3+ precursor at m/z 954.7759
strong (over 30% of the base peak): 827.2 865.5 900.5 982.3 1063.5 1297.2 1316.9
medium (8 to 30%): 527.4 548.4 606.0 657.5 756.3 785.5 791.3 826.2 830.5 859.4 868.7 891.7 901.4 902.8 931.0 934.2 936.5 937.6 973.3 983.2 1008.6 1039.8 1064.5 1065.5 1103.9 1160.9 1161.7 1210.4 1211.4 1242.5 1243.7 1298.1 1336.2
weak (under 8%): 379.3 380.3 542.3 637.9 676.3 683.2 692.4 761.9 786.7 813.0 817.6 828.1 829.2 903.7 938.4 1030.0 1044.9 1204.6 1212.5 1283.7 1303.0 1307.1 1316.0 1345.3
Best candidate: GVLPETHLPLFM[+15.9949]N[+0.9840]DAFYDQDYFGR
Confidence: very likely, 85%
Modifications: oxidation on M12 and deamidation on N13 | Theoretical neutral mass: 2861.3007 Da | Mass error: +1.8 ppm | Share of listed intensity explained: 53% | Observed mass: 2861.306 Da | Residues the ladder does not order: G1-L3, P4-L8, P9-D14, F22-R24
Explained peaks: 379.3: y3; 542.3: y4; 657.5: y5; 785.5: y6; 900.5: y7; 1063.5: y8; 1210.4: y9; 606.0: y9++; 1008.6: y16++; 1297.2: y21++; 865.5: y21+++; 791.3: b14++; 827.2: b15++; 982.3: b17++; 1103.9: b19++; 1242.5: b21++; 891.7: b16-H2O++; 973.3: b17-H2O++; 756.3: y12++ or y18+++; 1039.8: b18++ or b10-H2O; 786.7: y6 iso1; 901.4: y7 iso1; 1064.5: y8 iso1

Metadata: The sample under study is from Verticillium longisporum. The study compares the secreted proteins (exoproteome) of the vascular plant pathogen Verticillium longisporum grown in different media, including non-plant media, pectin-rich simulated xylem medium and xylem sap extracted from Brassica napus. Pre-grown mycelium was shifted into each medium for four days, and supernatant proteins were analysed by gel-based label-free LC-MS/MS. Sample conditions: strain: Vl43; material: culture supernatant (exoproteome); medium: simulated xylem medium; time: 4 days in test medium after 4 days pre-culture. Proteins were proteolysed with trypsin. The spectra come from LTQ Orbitrap Velos, and fragmentation was by CID. The fragment scans are low resolution (about ±0.5 m/z).